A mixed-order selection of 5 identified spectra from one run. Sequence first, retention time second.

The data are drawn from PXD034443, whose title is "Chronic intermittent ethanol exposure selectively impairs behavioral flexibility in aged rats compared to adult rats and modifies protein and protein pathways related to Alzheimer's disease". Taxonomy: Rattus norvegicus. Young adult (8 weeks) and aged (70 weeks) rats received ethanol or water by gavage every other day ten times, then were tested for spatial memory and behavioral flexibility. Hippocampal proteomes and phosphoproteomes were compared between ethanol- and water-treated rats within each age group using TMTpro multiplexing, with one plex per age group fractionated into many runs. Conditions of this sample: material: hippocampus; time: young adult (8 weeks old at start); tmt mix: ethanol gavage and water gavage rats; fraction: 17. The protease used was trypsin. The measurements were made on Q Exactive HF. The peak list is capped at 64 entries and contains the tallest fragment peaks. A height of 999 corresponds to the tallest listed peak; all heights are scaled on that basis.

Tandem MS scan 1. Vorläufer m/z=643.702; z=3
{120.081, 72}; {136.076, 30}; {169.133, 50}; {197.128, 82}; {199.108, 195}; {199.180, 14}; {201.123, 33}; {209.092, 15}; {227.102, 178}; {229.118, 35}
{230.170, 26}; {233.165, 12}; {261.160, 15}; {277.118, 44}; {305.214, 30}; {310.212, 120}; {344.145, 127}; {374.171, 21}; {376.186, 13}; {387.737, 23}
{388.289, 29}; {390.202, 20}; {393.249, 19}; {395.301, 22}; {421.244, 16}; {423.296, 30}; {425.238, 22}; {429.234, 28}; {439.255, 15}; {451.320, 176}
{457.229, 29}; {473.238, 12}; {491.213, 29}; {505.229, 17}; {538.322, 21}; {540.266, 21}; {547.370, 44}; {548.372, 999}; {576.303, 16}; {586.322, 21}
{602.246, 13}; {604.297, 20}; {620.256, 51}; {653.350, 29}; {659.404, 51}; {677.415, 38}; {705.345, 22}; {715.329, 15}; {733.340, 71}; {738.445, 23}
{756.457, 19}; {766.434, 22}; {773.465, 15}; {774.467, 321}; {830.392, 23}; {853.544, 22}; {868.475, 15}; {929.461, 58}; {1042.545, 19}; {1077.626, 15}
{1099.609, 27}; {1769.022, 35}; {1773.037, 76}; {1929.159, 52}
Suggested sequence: LDDIFEPVLIPEPK[TMTpro]
Estimated confidence: very high, 99%
Fragment ions:
{120.081, 72} (F immonium); {136.076, 30} (unknown); {169.133, 50} (int(PV-CO)); {197.128, 82} (int(PV)); {199.108, 195} (int(EP-CO)); {199.180, 14} (unknown); {201.123, 33} (a2); {209.092, 15} (int(EP-H2O)); {227.102, 178} (int(EP)); {229.118, 35} (b2)
{230.170, 26} (unknown); {233.165, 12} (int(IF-CO)); {261.160, 15} (int(IF)); {277.118, 44} (int(FE)); {305.214, 30} (tag ion); {310.212, 120} (int(PVL)); {344.145, 127} (b3); {374.171, 21} (int(FEP)); {376.186, 13} (int(DIF)); {387.737, 23} (y4(2+))
{388.289, 29} (unknown); {390.202, 20} (int(IFE)); {393.249, 19} (unknown); {395.301, 22} (unknown); {421.244, 16} (unknown); {423.296, 30} (int(PVLI)); {425.238, 22} (unknown); {429.234, 28} (a4); {439.255, 15} (int(EPVL)); {451.320, 176} (y1)
{457.229, 29} (b4); {473.238, 12} (int(FEPV)); {491.213, 29} (int(DDIF)); {505.229, 17} (int(DIFE)); {538.322, 21} (unknown); {540.266, 21} (unknown); {547.370, 44} (unknown); {548.372, 999} (y2); {576.303, 16} (a5); {586.322, 21} (unknown)
{602.246, 13} (unknown); {604.297, 20} (b5); {620.256, 51} (unknown); {653.350, 29} (unknown); {659.404, 51} (y3-H2O); {677.415, 38} (y3); {705.345, 22} (a6); {715.329, 15} (b6-H2O); {733.340, 71} (b6); {738.445, 23} (unknown)
{756.457, 19} (y4-H2O); {766.434, 22} (unknown); {773.465, 15} (unknown); {774.467, 321} (y4); {830.392, 23} (b7); {853.544, 22} (unknown); {868.475, 15} (unknown); {929.461, 58} (b8); {1042.545, 19} (b9); {1077.626, 15} (unknown)
{1099.609, 27} (unknown); {1769.022, 35} (unknown); {1773.037, 76} (unknown); {1929.159, 52} (unknown)
RT: 94.7 min

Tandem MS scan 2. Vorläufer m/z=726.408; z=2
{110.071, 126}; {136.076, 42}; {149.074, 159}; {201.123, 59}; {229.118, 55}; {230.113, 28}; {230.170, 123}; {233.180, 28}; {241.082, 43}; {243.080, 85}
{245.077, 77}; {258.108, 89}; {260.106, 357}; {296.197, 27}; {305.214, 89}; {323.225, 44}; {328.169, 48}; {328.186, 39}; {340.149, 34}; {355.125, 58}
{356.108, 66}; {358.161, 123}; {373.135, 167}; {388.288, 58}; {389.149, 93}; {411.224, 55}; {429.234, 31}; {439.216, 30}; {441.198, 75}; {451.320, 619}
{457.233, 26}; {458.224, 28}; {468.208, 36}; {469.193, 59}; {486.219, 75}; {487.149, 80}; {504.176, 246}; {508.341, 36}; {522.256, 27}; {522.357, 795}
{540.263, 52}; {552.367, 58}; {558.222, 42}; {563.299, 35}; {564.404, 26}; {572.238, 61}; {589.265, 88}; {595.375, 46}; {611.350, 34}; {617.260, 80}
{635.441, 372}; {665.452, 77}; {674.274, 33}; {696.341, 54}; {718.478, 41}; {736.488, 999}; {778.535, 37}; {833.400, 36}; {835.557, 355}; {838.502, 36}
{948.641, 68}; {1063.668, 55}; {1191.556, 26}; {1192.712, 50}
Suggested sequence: MQEDLVTLAK[TMTpro]
Estimated confidence: very high, 99%
Fragment ions:
{110.071, 126} (unknown); {136.076, 42} (unknown); {149.074, 159} (unknown); {201.123, 59} (int(VT)); {229.118, 55} (int(DL)); {230.113, 28} (int(QE-CO)); {230.170, 123} (unknown); {233.180, 28} (unknown); {241.082, 43} (unknown); {243.080, 85} (b2-NH3)
{245.077, 77} (int(ED)); {258.108, 89} (int(QE)); {260.106, 357} (b2); {296.197, 27} (unknown); {305.214, 89} (tag ion); {323.225, 44} (unknown); {328.169, 48} (unknown); {328.186, 39} (int(DLV)); {340.149, 34} (int(EDL-H2O)); {355.125, 58} (int(QED-H2O))
{356.108, 66} (unknown); {358.161, 123} (int(EDL)); {373.135, 167} (int(QED)); {388.288, 58} (unknown); {389.149, 93} (b3); {411.224, 55} (unknown); {429.234, 31} (int(DLVT)); {439.216, 30} (unknown); {441.198, 75} (unknown); {451.320, 619} (y1)
{457.233, 26} (unknown); {458.224, 28} (unknown); {468.208, 36} (unknown); {469.193, 59} (unknown); {486.219, 75} (int(QEDL)); {487.149, 80} (b4-NH3); {504.176, 246} (b4); {508.341, 36} (unknown); {522.256, 27} (unknown); {522.357, 795} (y2)
{540.263, 52} (unknown); {552.367, 58} (unknown); {558.222, 42} (unknown); {563.299, 35} (unknown); {564.404, 26} (unknown); {572.238, 61} (unknown); {589.265, 88} (a5); {595.375, 46} (unknown); {611.350, 34} (unknown); {617.260, 80} (b5)
{635.441, 372} (y3); {665.452, 77} (unknown); {674.274, 33} (unknown); {696.341, 54} (unknown); {718.478, 41} (y4-H2O); {736.488, 999} (y4); {778.535, 37} (unknown); {833.400, 36} (unknown); {835.557, 355} (y5); {838.502, 36} (unknown)
{948.641, 68} (y6); {1063.668, 55} (y7); {1191.556, 26} (unknown); {1192.712, 50} (y8)
RT: 62.4 min

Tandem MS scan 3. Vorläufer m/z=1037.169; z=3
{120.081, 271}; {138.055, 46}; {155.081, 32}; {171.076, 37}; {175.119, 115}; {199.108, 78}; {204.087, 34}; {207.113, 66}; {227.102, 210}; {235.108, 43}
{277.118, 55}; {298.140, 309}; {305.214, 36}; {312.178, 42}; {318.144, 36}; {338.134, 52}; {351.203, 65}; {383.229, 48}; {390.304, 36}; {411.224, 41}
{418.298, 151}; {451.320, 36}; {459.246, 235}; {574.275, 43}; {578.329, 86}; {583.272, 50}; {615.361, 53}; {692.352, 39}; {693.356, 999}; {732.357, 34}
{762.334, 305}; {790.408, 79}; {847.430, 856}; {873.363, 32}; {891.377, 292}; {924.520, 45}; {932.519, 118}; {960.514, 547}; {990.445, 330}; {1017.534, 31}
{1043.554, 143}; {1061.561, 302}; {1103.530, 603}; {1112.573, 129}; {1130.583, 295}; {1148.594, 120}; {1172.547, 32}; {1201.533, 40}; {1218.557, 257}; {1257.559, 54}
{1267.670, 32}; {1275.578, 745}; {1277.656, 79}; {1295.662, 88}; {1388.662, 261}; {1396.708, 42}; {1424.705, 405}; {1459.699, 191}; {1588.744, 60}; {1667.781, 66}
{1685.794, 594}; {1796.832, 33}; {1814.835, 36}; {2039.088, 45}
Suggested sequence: [TMTpro]-IC[Carbamidomethyl]DPGLTSFEPEALGN[Deamidated]LVEGMDFHR
Estimated confidence: very high, 99%
Fragment ions:
{120.081, 271} (F immonium); {138.055, 46} (unknown); {155.081, 32} (int(PG)); {171.076, 37} (unknown); {175.119, 115} (y1); {199.108, 78} (int(EP-CO)); {204.087, 34} (unknown); {207.113, 66} (int(SF-CO)); {227.102, 210} (int(EP)); {235.108, 43} (int(SF))
{277.118, 55} (int(FE)); {298.140, 309} (int(PEA)); {305.214, 36} (tag ion); {312.178, 42} (y2); {318.144, 36} (unknown); {338.134, 52} (unknown); {351.203, 65} (unknown); {383.229, 48} (unknown); {390.304, 36} (a1); {411.224, 41} (int(PEAL))
{418.298, 151} (b1); {451.320, 36} (unknown); {459.246, 235} (y3); {574.275, 43} (y4); {578.329, 86} (b2); {583.272, 50} (int(PEALGN[Deamidated])); {615.361, 53} (unknown); {692.352, 39} (unknown); {693.356, 999} (b3); {732.357, 34} (unknown)
{762.334, 305} (y6); {790.408, 79} (b4); {847.430, 856} (b5); {873.363, 32} (y7-H2O); {891.377, 292} (y7); {924.520, 45} (unknown); {932.519, 118} (a6); {960.514, 547} (b6); {990.445, 330} (y8); {1017.534, 31} (unknown)
{1043.554, 143} (b7-H2O); {1061.561, 302} (b7); {1103.530, 603} (y9); {1112.573, 129} (unknown); {1130.583, 295} (b8-H2O); {1148.594, 120} (b8); {1172.547, 32} (unknown); {1201.533, 40} (y10-NH3); {1218.557, 257} (y10); {1257.559, 54} (y11-H2O)
{1267.670, 32} (a9); {1275.578, 745} (y11); {1277.656, 79} (b9-H2O); {1295.662, 88} (b9); {1388.662, 261} (y12); {1396.708, 42} (a10); {1424.705, 405} (b10); {1459.699, 191} (y13); {1588.744, 60} (y14); {1667.781, 66} (y15-H2O)
{1685.794, 594} (y15); {1796.832, 33} (y16-H2O); {1814.835, 36} (y16); {2039.088, 45} (unknown)
RT: 94.6 min

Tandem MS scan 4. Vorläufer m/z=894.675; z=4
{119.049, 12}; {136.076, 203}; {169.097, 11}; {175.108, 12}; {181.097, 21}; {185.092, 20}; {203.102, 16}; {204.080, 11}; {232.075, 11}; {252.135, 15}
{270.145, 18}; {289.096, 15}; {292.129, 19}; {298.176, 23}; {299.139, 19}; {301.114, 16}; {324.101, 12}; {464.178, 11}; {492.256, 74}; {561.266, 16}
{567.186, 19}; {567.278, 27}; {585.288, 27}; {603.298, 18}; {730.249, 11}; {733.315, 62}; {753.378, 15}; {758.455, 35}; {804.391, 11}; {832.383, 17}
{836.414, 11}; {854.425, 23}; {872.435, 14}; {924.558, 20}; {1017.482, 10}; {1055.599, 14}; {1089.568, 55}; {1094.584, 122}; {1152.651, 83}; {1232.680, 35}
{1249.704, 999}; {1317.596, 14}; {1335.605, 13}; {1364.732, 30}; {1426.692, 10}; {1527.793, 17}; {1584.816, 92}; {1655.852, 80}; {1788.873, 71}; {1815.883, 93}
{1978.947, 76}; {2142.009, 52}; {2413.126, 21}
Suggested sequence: TTLEGTPATYQGDVYYC[Carbamidomethyl]AGYDPPMK[TMTpro]PYGR
Estimated confidence: very high, 99%
Fragment ions:
{119.049, 12} (unknown); {136.076, 203} (Y immonium); {169.097, 11} (int(PA)); {175.108, 12} (a2); {181.097, 21} (unknown); {185.092, 20} (b2-H2O); {203.102, 16} (b2); {204.080, 11} (int(C[Carbamidomethyl]A-CO)); {232.075, 11} (int(C[Carbamidomethyl]A)); {252.135, 15} (int(TPA-H2O))
{270.145, 18} (int(TPA)); {289.096, 15} (int(C[Carbamidomethyl]AG)); {292.129, 19} (int(YQ)); {298.176, 23} (b3-H2O); {299.139, 19} (unknown); {301.114, 16} (int(QGD)); {324.101, 12} (int(YC[Carbamidomethyl])); {464.178, 11} (int(YQGD)); {492.256, 74} (y4); {561.266, 16} (int(PATYQ))
{567.186, 19} (unknown); {567.278, 27} (unknown); {585.288, 27} (b6-H2O); {603.298, 18} (b6); {730.249, 11} (unknown); {733.315, 62} (unknown); {753.378, 15} (b8-H2O); {758.455, 35} (int(PPMK[TMTpro])); {804.391, 11} (unknown); {832.383, 17} (unknown)
{836.414, 11} (unknown); {854.425, 23} (b9-H2O); {872.435, 14} (b9); {924.558, 20} (y5); {1017.482, 10} (b10-H2O); {1055.599, 14} (y6); {1089.568, 55} (unknown); {1094.584, 122} (unknown); {1152.651, 83} (y7); {1232.680, 35} (y8-NH3)
{1249.704, 999} (y8); {1317.596, 14} (b13-H2O); {1335.605, 13} (b13); {1364.732, 30} (y9); {1426.692, 10} (unknown); {1527.793, 17} (y10); {1584.816, 92} (y11); {1655.852, 80} (y12); {1788.873, 71} (unknown); {1815.883, 93} (y13)
{1978.947, 76} (y14); {2142.009, 52} (y15); {2413.126, 21} (y18)
RT: 67.0 min

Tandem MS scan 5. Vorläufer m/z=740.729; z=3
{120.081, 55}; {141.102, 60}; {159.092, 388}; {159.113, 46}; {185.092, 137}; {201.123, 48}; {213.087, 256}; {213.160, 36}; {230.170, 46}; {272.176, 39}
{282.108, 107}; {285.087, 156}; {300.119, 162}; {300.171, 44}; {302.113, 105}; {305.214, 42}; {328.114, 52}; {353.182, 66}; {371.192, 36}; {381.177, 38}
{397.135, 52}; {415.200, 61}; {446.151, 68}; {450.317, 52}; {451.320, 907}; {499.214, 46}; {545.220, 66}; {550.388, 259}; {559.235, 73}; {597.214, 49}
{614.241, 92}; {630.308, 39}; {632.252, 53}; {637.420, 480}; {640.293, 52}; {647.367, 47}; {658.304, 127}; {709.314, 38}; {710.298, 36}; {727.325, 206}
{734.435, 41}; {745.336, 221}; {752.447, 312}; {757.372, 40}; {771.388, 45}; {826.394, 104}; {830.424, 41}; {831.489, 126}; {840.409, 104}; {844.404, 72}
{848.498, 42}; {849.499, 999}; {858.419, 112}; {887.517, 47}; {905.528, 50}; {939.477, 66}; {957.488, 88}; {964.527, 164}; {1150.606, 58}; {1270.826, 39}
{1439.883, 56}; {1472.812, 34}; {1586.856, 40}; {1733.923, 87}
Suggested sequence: ISVGSDADLVIWDPDSVK[TMTpro]
Estimated confidence: very high, 99%
Fragment ions:
{120.081, 55} (unknown); {141.102, 60} (unknown); {159.092, 388} (W immonium); {159.113, 46} (unknown); {185.092, 137} (int(DP-CO)); {201.123, 48} (b2); {213.087, 256} (int(DP)); {213.160, 36} (int(LV)); {230.170, 46} (unknown); {272.176, 39} (int(IW-CO))
{282.108, 107} (int(PDS-H2O)); {285.087, 156} (unknown); {300.119, 162} (int(PDS)); {300.171, 44} (int(IW)); {302.113, 105} (int(WD)); {305.214, 42} (tag ion); {328.114, 52} (int(DPD)); {353.182, 66} (unknown); {371.192, 36} (unknown); {381.177, 38} (unknown)
{397.135, 52} (unknown); {415.200, 61} (int(IWD)); {446.151, 68} (unknown); {450.317, 52} (unknown); {451.320, 907} (y1); {499.214, 46} (unknown); {545.220, 66} (unknown); {550.388, 259} (y2); {559.235, 73} (unknown); {597.214, 49} (unknown)
{614.241, 92} (unknown); {630.308, 39} (b7); {632.252, 53} (unknown); {637.420, 480} (y3); {640.293, 52} (unknown); {647.367, 47} (unknown); {658.304, 127} (unknown); {709.314, 38} (unknown); {710.298, 36} (unknown); {727.325, 206} (b8-H2O)
{734.435, 41} (y4-H2O); {745.336, 221} (b8); {752.447, 312} (y4); {757.372, 40} (unknown); {771.388, 45} (unknown); {826.394, 104} (unknown); {830.424, 41} (a9); {831.489, 126} (y5-H2O); {840.409, 104} (b9-H2O); {844.404, 72} (unknown)
{848.498, 42} (unknown); {849.499, 999} (y5); {858.419, 112} (b9); {887.517, 47} (unknown); {905.528, 50} (unknown); {939.477, 66} (b10-H2O); {957.488, 88} (b10); {964.527, 164} (y6); {1150.606, 58} (y7); {1270.826, 39} (unknown)
{1439.883, 56} (unknown); {1472.812, 34} (unknown); {1586.856, 40} (unknown); {1733.923, 87} (unknown)
RT: 89.6 min